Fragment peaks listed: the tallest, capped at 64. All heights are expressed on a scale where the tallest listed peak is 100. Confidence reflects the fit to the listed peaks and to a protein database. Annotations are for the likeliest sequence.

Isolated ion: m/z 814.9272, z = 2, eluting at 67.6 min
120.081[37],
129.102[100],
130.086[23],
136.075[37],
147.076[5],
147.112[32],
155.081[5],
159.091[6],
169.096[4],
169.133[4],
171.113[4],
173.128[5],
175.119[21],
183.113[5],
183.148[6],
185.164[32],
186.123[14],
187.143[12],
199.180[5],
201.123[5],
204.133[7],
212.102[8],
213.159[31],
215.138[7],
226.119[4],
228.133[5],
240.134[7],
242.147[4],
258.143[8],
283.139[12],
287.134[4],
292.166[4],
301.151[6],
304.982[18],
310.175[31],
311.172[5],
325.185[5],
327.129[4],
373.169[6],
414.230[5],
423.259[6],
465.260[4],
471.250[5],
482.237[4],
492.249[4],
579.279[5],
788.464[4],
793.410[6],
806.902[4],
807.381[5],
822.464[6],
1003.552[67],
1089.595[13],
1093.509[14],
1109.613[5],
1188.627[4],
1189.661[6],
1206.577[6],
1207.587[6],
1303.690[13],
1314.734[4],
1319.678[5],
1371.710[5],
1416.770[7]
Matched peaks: 147.112 [y1 +K] | 310.175 [y2 +Y] | 423.259 [y3 +L] | 822.464 [y7] | 1109.613 [y10 +SSL] | 1371.710 [y12 +DF] | 258.143 [b2 +KE] | 373.169 [b3 +D] | 807.381 [b7] | 1093.509 [b10 +SAQ] | 1206.577 [b11 +L] | 1319.678 [b12 +L] | 129.102 [y1-H2O] | 130.086 [y1-NH3] | 292.166 [y2-H2O] | 240.134 [b2-H2O] | 287.134 [int. SAQ] | 120.081 [imm. F] | 136.075 [imm. Y] | 1207.587 [b11 iso1]
Candidate: KEDFSSLSAQLLYK
Posterior probability: 99%
Formula: C74H117N17O24; Monoisotopic mass: 1627.8457 Da; Precursor error: -3.6 ppm; Bonds covered: 8 of 13; Source protein: Rabankyrin-5 (Ankfy1, Q810B6); Position in protein: 199-212; Residues the ladder does not order: K1-E2, S5-L7, S8-Q10

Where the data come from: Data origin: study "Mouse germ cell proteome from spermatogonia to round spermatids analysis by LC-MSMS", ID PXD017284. Species: Mus musculus. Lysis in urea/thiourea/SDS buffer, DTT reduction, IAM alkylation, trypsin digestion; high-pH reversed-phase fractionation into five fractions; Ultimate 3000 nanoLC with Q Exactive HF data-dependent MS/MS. The protease used was trypsin. Spectra from Q Exactive HF, fragmentation method HCD.